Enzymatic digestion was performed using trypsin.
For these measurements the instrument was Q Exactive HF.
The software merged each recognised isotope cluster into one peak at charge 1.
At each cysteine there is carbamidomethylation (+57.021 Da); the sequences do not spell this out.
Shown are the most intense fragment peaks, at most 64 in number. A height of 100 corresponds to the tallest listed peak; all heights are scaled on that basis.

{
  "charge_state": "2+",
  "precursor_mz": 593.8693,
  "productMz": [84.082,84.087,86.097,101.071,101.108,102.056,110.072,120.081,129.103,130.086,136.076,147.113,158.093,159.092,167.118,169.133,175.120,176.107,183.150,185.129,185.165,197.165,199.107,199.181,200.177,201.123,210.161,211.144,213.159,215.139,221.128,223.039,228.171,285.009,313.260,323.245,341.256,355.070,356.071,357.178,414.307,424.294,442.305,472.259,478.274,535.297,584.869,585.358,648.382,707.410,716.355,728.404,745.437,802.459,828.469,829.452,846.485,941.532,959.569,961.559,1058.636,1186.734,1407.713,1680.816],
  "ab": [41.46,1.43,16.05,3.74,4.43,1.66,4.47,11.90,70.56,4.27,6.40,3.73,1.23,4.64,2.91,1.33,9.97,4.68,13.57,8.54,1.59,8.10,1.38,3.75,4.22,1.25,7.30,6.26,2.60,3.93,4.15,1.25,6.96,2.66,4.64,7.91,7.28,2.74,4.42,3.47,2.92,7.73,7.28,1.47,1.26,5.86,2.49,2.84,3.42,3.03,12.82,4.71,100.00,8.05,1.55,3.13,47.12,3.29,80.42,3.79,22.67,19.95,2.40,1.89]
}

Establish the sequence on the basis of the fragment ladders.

The precursor m/z of 593.8693 at charge 2+ translates to a neutral mass of 1185.724 Da.

From the C-terminus, the y series, with water plus one proton (19.018) as its origin:
y1 175.120: +156.102 = R
y? 478.274: +303.154 = perhaps F + R, or M(+15.99) + R (order unknown)
y? 535.297: +57.023 = G
y? 648.382: +113.085 = L/I
y? 745.437: +97.055 = P
y? 846.485: +101.048 = T
y? 959.569: +113.084 = L/I
y? 1058.636: +99.067 = V
Beyond the last y ion, up to the whole peptide (MH+): 128.10 = K

For the b series, read from the N-terminus and start from a proton (1.007):
b2 228.171: +227.164 = perhaps K + V (order unknown)
b3 341.256: +113.085 = L/I
b4 442.305: +101.049 = T

Sequence with mass gaps: KVLTPLG(303.154 Da)R. Leu and Ile weigh the same, so both are written L.

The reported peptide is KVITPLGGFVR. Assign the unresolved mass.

The gap of 303.154 is GFV, calculated 303.158.
The whole peptide comes to 1185.723 Da, against 1185.724 measured.

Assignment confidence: 99%
Peak identities: 84.082 imm(K-NH3) | 86.097 imm(L/I) | 101.108 a1 | 120.081 imm(F) | 158.093 y1-NH3 | 175.120 y1 | 185.165 internal-VI-CO | 199.107 internal-TP | 200.177 a2 | 210.161 b2-H2O | 211.144 b2-NH3 | 213.159 internal-VI | 215.139 internal-IT | 228.171 b2 | 313.260 a3 | 323.245 b3-H2O | 341.256 b3 | 414.307 a4 | 424.294 b4-H2O | 442.305 b4 | 472.259 internal-PLGGF | 478.274 y4 | 535.297 y5 | 584.869 prec-H2O²⁺ | 585.358 prec-NH3²⁺ | 648.382 y6 | 728.404 y7-NH3 | 745.437 y7 | 828.469 y8-H2O | 829.452 y8-NH3 | 846.485 y8 | 959.569 y9 | 1058.636 y10 | 1186.734 prec